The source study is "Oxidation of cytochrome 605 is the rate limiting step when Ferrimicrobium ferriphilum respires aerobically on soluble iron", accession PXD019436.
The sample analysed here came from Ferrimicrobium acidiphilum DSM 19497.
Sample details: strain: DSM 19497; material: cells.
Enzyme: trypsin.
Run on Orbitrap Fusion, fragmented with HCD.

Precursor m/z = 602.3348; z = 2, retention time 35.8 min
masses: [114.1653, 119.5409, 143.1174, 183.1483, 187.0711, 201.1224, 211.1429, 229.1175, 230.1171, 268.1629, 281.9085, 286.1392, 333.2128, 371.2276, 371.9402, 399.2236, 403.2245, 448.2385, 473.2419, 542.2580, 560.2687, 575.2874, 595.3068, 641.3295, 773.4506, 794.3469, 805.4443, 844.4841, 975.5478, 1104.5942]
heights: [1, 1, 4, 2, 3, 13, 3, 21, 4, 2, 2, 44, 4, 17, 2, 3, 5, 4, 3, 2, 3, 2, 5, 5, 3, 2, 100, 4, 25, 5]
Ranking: {"VEGIPIFDSVK": "99%"}
PTMs: none | Formula: C56H90N12O17 | Precursor mass error: +0.3 ppm | Matched intensity: 89% | Termini: one end was not made by the enzyme | Residues whose order the peaks leave open: P5-I6, S9-K11
Assignments:
ion	m/z
int. IP-CO	183.1483
int. EG	187.0711
a2+	201.1224
int. IP	211.1429
b2+	229.1175
int. GIP	268.1629
b3+	286.1392
y3+	333.2128
a4+	371.2276
b4+	399.2236
y7++	403.2245
y4+	448.2385
int. PIFD	473.2419
int. PIFDS	560.2687
y5+	595.3068
y7+	805.4443
y9+	975.5478
y10+	1104.5942